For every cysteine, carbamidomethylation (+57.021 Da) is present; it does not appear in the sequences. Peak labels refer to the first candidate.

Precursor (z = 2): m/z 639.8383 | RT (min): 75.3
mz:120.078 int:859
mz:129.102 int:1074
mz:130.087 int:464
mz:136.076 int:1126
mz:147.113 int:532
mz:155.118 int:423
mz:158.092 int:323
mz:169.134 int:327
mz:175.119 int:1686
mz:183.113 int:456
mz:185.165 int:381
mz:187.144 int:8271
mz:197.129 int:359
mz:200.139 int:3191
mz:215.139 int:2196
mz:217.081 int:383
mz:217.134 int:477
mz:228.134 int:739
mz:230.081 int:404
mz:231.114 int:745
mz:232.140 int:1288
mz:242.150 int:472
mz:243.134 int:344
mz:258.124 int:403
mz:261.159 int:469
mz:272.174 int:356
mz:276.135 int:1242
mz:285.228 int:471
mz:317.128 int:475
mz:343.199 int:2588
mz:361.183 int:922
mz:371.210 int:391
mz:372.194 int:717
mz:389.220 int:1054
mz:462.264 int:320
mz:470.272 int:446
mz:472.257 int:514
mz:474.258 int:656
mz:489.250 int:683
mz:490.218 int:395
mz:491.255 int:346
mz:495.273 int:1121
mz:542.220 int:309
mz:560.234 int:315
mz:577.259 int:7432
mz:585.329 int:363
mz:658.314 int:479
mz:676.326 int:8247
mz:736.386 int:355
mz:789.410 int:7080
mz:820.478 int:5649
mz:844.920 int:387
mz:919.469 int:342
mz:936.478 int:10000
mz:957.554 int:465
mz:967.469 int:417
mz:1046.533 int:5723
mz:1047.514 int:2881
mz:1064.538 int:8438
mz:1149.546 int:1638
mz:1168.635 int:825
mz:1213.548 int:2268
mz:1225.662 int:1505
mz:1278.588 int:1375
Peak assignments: 175.119 [y(1)] | 232.140 [y(2)] | 361.183 [y(3)] | 577.259 [y(5)] | 676.326 [y(6)] | 789.410 [y(7)] | 936.478 [y(8)] | 1064.538 [y(9)] | 215.139 [b(2)] | 343.199 [b(3)] | 158.092 [y(1)-NH3] | 560.234 [y(5)-NH3] | 658.314 [y(6)-H2O] | 1046.533 [y(9)-H2O] | 1047.514 [y(9)-NH3] | 197.129 [b(2)-H2O] | 472.257 [b(4)-H2O] | 187.144 [a(2)] | 217.081 [SE internal] | 242.150 [IQ internal] | 261.159 [FL internal] | 276.135 [QF internal] | 389.220 [IQF internal]
Top hit: TIQFLVSEEGR - near certain, 99%
Formula: C56H91N15O19 | Theoretical neutral mass: 1277.6616 Da | Share of listed intensity explained: 68% | Cleavages seen: 8 of 10 | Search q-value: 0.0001 | Measured neutral mass: 1277.662 Da | Stretches of unproven order: T1-I2, S7-E8

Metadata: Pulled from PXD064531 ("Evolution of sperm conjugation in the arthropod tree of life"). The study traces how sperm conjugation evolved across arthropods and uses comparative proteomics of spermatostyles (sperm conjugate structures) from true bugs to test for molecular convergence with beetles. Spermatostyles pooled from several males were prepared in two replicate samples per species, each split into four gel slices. Recorded for this sample: organism: Cuerna striata; material: spermatostyles (pooled from several males); extract: SDS-PAGE gel slice, in-gel tryptic digest; fraction: gel slice 3. The digestion used trypsin. Which instrument? Orbitrap Fusion Lumos.